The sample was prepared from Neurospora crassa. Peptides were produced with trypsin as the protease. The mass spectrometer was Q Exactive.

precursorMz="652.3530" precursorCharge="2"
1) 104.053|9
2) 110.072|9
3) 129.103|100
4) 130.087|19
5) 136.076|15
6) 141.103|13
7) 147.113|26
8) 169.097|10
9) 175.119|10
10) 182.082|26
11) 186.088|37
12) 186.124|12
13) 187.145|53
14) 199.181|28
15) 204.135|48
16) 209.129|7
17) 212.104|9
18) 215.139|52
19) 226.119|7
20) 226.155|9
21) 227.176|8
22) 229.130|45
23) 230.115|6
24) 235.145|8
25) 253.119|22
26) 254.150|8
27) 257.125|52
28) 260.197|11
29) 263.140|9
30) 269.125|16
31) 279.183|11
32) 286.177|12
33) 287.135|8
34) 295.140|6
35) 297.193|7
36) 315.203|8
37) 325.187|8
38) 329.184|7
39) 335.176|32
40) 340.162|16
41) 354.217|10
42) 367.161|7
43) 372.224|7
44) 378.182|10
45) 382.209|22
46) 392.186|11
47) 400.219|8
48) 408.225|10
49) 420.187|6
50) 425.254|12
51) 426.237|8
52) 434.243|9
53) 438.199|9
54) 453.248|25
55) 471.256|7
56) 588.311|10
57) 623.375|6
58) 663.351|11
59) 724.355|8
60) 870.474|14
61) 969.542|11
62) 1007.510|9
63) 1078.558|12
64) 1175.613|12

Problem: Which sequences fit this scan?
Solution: KPAGSSIGTAVMGK, 99%

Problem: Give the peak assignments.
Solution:
104.05  immonium M
129.10  y1-H2O
130.09  y1-NH3
147.11  y1
186.12  y2-H2O
204.14  y2
209.13  b2-NH3
212.10  internal GTA-H2O
226.12  internal PAG
226.16  b2
230.12  internal GTA
279.18  b3-H2O
297.19  b3
329.18  internal GTAV
335.18  y3
354.22  b4
400.22  b9++
434.24  y4
588.31  y13++
663.35  y7
870.47  b10
969.54  b11
1007.51  y11
1078.56  y12
1175.61  y13

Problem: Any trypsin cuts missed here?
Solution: Missed sites: 0.

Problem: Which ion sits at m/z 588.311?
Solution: The peak at m/z 588.311 belongs to y13++, i.e. the last 13 residues (PAGSSIGTAVMGK), charge 2+.

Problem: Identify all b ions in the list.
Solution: b2, b3, b4, b9, b10 and b11.